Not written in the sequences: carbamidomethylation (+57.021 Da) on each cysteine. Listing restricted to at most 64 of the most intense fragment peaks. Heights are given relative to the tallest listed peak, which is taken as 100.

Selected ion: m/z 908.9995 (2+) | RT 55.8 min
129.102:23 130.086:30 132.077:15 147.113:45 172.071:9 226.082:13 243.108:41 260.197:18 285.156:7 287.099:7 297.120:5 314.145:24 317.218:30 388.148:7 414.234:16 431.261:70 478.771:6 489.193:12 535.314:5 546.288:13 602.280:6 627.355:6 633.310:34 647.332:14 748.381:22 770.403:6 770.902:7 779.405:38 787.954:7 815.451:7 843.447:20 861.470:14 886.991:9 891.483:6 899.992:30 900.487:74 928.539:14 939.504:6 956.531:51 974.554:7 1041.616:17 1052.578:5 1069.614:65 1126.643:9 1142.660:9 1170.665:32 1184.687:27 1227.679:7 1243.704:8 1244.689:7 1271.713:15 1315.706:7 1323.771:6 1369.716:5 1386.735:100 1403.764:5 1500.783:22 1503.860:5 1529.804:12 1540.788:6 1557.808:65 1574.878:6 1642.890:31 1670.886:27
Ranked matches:
  NQAYRPLLLTTDNGIK - high
Modified residues: none | Chemical formula: C80H133N23O25 | Calculated monoisotopic mass: 1815.9843 Da | Error: +0.1 ppm | Share of listed intensity explained: 92% | Bond coverage: 12 of 15 | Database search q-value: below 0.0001 | Residues the ladder does not order: N1-Q2, Y4-R5, P6-L7
Interpreted peaks: y1-H2O at 129.10, y1-NH3 at 130.09, y1 at 147.11, internal NG at 172.07, b2-NH3 at 226.08, b2 at 243.11, y2 at 260.20, internal NGI at 285.16, internal DNG at 287.10, b3-NH3 at 297.12, b3 at 314.15, y3 at 317.22, internal TDNG at 388.15, y4-NH3 at 414.23, y4 at 431.26, b8++ at 478.77, b9++ at 535.31, y5 at 546.29, b11-H2O++ at 627.36, b5 at 633.31, y6 at 647.33, y7 at 748.38, b14-H2O++ at 770.40, b14-H2O++ M+1 at 770.90, b14++ at 779.41, y14++ at 787.95, a7 at 815.45, b7 at 843.45, y8 at 861.47, p-H2O++ at 899.99, p-NH3++ at 900.49, a8 at 928.54, b8-NH3 at 939.50, b8 at 956.53, y9 at 974.55, a9 at 1041.62, b9-NH3 at 1052.58, b9 at 1069.61, b10 at 1170.67, y11 at 1184.69, b11 at 1271.71, y12-NH3 at 1323.77, b12-NH3 at 1369.72, b12 at 1386.74, b13 at 1500.78, y13 at 1503.86, a14 at 1529.80, b14-NH3 at 1540.79, b14 at 1557.81, y14 at 1574.88, a15 at 1642.89, b15 at 1670.89

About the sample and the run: The sample was sourced from Streptococcus mutans serotype C. Experimental condition: material: cytoplasmic membrane; medium: Terleckyj defined medium; genotype: srtA deletion. Proteins were subjected to digestion with trypsin. Recorded on Q Exactive HF.